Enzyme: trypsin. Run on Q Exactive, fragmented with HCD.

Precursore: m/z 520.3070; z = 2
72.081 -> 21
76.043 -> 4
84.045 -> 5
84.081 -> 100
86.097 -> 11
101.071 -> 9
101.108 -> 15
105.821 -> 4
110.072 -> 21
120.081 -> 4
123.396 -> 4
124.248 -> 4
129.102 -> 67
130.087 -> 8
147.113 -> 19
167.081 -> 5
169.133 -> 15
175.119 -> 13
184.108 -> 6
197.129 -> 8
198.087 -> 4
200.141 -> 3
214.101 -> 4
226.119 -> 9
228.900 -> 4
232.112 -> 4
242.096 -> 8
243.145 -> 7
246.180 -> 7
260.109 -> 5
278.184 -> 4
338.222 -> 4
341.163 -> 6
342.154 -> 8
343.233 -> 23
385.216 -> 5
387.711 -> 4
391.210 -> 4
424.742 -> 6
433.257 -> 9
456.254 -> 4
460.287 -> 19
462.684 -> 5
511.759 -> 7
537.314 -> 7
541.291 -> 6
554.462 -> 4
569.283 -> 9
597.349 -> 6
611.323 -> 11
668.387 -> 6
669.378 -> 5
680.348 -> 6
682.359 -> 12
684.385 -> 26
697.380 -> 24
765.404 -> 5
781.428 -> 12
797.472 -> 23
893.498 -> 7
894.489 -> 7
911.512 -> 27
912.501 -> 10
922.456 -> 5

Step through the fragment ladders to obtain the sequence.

Precursor: m/z 520.3070; charge: 2+; neutral mass: 1038.599 Da.

y fragments, read from the C-terminus, starting with one water and one proton (19.018):
y1 147.113: +128.095 = K
y2 246.180: +99.067 = V
y3 343.233: +97.053 = P
y5 537.314: +194.081 = a gap that could be G + H
y6 684.385: +147.071 = F
y7 797.472: +113.087 = L/I
y8 911.512: +114.040 = N
Step from the last y ion to MH+: 128.09 = K

Here is the b series, read from the N-terminus and starting from a proton (1.007):
b2 243.145: +242.138 = a gap that could be E + L/I, or K + N
b ion 697.380: +454.235 = a gap, left open
b ion 893.498: +196.118 = a gap that could be P + V
Final b -> MH+ less water: 128.10 = K

The steps fix KNLF[gap 194.081]PVK, where a mass stands for residues that they leave open. L stands for leucine or isoleucine, which have the same mass.

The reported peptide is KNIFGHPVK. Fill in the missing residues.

GH weighs 194.080, for the gap of 194.081.
Total: 1038.597 Da calculated, 1038.599 Da from the precursor.

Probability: 99%
Ions assigned: y1 +K (147.113), y2 +V (246.180), y3 +P (343.233), y5 +GH (537.314), y6 +F (684.385), y7 +I (797.472), y8 +N (911.512), y8++ (456.254), b2 +KN (243.145), b6 (697.380), b8 +PV (893.498), y1-H2O (129.102), y1-NH3 (130.087), y8-NH3 (894.489), b2-NH3 (226.119), b3-H2O (338.222), b6-NH3 (680.348), a1 (101.108), a6 (669.378), int. FGH (342.154), int. GHPV (391.210), Imm-V (72.081), Imm-K-NH3 (84.081), Imm-L/I (86.097), Imm-H (110.072), Imm-F (120.081)